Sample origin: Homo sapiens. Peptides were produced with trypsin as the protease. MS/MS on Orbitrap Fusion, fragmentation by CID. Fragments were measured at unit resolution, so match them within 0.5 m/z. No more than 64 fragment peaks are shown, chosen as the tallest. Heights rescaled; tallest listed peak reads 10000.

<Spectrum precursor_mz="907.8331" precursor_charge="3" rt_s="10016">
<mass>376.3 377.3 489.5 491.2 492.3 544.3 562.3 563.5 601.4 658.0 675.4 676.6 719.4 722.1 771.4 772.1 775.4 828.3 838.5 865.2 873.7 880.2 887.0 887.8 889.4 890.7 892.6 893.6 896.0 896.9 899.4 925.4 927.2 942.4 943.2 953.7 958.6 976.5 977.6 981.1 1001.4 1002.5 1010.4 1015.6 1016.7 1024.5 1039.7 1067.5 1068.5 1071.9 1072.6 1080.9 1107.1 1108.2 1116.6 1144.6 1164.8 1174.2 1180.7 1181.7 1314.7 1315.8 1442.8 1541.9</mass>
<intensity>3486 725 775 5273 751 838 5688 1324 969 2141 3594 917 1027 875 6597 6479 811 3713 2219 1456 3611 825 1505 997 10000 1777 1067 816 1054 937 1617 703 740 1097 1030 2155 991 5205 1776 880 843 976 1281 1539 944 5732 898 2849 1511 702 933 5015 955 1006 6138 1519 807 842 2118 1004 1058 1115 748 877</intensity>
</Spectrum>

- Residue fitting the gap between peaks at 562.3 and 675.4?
  Gap of 113.1 observed, consistent with residue mass 113.1 for leucine or isoleucine (L/I).

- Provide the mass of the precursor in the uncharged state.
  2720.477 Da, found by subtracting 1.00728 from the m/z and multiplying the difference by 3.

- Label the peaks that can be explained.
  376.3 = y1 +K(+229.16), 562.3 = y3 +AD, 675.4 = y4 +L, 838.5 = y5 +Y, 1067.5 = y7 +ND, 1180.7 = y8 +L, 873.7 = y14++, 1002.5 = y16++ +K(+42.01)S, 719.4 = b5, 889.4 = b6 +K(+42.01), 976.5 = b7 +S, 601.4 = b10++ +PAG, 1314.7 = b11 +L, 658.0 = b11++, 1442.8 = b12 +Q, 722.1 = b12++, 1541.9 = b13 +V, 771.4 = b13++, 828.3 = b14++ +L, 942.4 = b16++ +ND, 1024.5 = b17++ +Y, 1080.9 = b18++ +L, 544.3 = y3-H2O, 1164.8 = b20-H2O++, 491.2 = y2 or b3, 1107.1 = b19-H2O++ or y18-H2O++, 1116.6 = y18++ or b19++, 1144.6 = b9 or y19++, 377.3 = y1 13C, 676.6 = y4 13C, 977.6 = b7 13C, 1068.5 = y7 13C, 1181.7 = y8 13C

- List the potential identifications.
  {"(+229.16)-GFGDLK(+42.01)SPAGLQVLNDYLADK(+229.16)": 0.99}

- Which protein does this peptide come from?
  Elongation factor 1-beta (EEF1B2, P24534), residues 2 to 22.

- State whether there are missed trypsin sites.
  The peptide contains none.

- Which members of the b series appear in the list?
  b5, b6, b7, b10, b11, b12, b13, b14, b16, b17 and b18.

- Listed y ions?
  y1, y3, y4, y5, y7, y8, y14 and y16.